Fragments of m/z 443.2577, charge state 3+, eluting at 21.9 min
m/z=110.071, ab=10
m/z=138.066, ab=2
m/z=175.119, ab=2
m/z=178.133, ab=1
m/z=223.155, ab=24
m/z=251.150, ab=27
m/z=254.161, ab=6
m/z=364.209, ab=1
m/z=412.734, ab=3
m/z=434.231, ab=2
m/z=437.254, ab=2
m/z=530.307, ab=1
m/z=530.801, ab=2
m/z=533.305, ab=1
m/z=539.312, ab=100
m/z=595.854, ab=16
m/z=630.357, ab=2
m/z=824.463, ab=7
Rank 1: HLPRPPPSAVTR
Confidence in the match: 0.99
Other contenders: none close
PTMs: none | Elemental formula: C59H98N20O15 | Calculated monoisotopic mass: 1326.7521 Da | Neutral mass: 1326.751 Da | Order not fixed by the main ion series: P3-R4, S8-T11
What each peak is: 110.071 is imm H, 175.119 is y1, 223.155 is a2, 251.150 is b2, 254.161 is internal PR, 364.209 is y7^2, 412.734 is y8^2, 437.254 is prec-18^3, 530.307 is y10-18^2, 530.801 is y10-17^2, 533.305 is y5, 539.312 is y10^2, 595.854 is y11^2, 630.357 is y6, 824.463 is y8

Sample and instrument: The sample: run type: standard. Fragmented using HCD. Source: synthetic peptides.